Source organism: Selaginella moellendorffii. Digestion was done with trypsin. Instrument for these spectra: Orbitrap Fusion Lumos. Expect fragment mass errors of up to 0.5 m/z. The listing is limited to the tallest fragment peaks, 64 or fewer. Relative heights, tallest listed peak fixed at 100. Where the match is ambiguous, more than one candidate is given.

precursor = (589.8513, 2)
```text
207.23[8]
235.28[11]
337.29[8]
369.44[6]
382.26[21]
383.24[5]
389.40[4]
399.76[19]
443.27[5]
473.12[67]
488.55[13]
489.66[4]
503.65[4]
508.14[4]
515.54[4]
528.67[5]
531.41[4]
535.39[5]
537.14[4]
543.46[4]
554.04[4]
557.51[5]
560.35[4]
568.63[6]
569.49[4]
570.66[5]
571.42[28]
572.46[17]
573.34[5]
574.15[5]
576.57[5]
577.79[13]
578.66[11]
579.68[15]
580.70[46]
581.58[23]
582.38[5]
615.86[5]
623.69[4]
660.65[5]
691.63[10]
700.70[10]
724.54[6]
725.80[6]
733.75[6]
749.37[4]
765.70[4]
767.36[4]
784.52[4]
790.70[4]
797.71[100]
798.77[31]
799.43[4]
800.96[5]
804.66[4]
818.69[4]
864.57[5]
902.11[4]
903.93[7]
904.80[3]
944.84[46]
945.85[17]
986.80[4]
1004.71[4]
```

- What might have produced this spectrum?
  - SFFPLVVLTR (99%)

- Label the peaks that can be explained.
  207.23 (a(2)); 235.28 (b(2)); 382.26 (b(3)); 383.24 (b(3) iso1); 389.40 (y(3)); 399.76 (y(7) 2+); 473.12 (y(8) 2+); 488.55 (y(4)); 489.66 (y(4) iso1); 570.66 (y(5)-NH3); 580.70 (parent-H2O 2+); 691.63 (b(6)); 700.70 (y(6)); 790.70 (b(7)); 797.71 (y(7)); 798.77 (y(7) iso1); 944.84 (y(8)); 945.85 (y(8) iso1); 986.80 (b(9)-H2O); 1004.71 (b(9))